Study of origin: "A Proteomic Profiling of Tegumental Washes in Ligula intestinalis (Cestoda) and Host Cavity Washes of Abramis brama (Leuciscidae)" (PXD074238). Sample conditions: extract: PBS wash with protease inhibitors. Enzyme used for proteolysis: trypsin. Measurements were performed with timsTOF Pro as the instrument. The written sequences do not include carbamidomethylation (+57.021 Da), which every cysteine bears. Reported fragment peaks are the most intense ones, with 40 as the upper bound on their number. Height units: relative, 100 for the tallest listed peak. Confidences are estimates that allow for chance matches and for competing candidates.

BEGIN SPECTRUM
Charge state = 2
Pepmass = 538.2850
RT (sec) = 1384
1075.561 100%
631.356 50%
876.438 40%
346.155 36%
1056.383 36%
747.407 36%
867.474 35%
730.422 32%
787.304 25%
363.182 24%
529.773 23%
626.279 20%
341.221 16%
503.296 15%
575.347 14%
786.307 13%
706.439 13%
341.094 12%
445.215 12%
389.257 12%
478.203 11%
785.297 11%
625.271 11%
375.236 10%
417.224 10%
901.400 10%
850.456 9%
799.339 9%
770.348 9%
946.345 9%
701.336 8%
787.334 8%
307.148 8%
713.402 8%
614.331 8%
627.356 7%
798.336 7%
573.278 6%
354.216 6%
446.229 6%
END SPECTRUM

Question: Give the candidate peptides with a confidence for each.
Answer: (pyro)-QPHVQQISR
Chance of being right: 0.99

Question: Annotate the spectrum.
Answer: 346.155 = b3; 375.236 = y3; 417.224 = a4; 445.215 = b4; 503.296 = y4; 529.773 = p-17^2+; 573.278 = b5; 614.331 = y5-17; 631.356 = y5; 701.336 = b6; 713.402 = y6-17; 730.422 = y6; 850.456 = y7-17; 867.474 = y7; 1075.561 = p